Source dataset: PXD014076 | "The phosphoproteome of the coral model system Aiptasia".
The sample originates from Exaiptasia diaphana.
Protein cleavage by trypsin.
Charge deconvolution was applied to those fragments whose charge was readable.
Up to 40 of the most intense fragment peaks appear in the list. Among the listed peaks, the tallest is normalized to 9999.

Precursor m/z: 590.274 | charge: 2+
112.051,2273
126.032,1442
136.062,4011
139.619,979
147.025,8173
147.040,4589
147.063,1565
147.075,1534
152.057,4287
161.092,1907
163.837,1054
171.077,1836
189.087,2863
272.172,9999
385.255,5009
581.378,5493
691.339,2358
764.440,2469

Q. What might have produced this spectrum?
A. STENS[Phospho]PVLPR (very strong)

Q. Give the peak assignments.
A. 161.092 a2, 171.077 b2-H2O, 189.087 b2, 272.172 y2, 385.255 y3, 581.378 y5, 764.440 y7-H3PO4

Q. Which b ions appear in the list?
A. b2.